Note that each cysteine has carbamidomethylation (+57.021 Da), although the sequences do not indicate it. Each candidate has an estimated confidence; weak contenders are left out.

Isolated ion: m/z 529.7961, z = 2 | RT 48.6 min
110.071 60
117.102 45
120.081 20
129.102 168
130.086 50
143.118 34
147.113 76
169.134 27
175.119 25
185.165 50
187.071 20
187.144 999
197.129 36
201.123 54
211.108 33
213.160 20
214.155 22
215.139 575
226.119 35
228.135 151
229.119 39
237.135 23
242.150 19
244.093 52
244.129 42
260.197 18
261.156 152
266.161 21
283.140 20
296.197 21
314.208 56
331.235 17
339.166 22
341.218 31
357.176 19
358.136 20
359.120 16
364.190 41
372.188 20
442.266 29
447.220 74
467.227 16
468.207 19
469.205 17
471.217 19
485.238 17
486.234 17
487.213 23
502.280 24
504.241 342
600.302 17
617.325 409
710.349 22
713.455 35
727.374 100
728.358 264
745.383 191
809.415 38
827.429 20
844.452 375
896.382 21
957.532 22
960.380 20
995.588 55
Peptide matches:
* TLVQLGGENK	firm
Formula: C45H79N13O16
Calculated monoisotopic mass: 1057.5768 Da
Matched intensity: 85%
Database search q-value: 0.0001
From protein: Transketolase family protein (GQ588_14210, A0A857DK10)
Location: 22-31
Species: Dehalobacter restrictus
Precursor neutral mass: 1057.578 Da
Residues the ladder does not order: G7-E8
Interpreted peaks: 187.144 [a2], 215.139 [b2], 617.325 [y6], 844.452 [y8], 504.241 [y5], 728.358 [y7-NH3], 745.383 [y7], 129.102 [y1-H2O], 261.156 [y2], 228.135 [int VQ], 727.374 [y7-H2O], 147.113 [y1], 447.220 [y4], 314.208 [b3], 244.093 [int EN], 130.086 [y1-NH3], 185.165 [int LV-CO], 244.129 [y2-NH3], 364.190 [y7-H2O^2+], 197.129 [b2-H2O], 341.218 [int LVQ], 442.266 [b4], 487.213 [y5-NH3], 214.155 [int QL-CO], 957.532 [y9], 296.197 [b3-H2O], 358.136 [int GGEN], 827.429 [y8-NH3], 213.160 [int LV], 372.188 [y3-H2O], 187.071 [int GE], 357.176 [int LGGE], 242.150 [int QL], 486.234 [y5-H2O], 600.302 [y6-NH3]

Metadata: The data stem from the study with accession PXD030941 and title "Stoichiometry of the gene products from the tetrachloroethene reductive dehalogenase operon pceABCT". Sample organism: Dehalobacter restrictus. The digestion used trypsin. Setup: Orbitrap Exploris 480, HCD.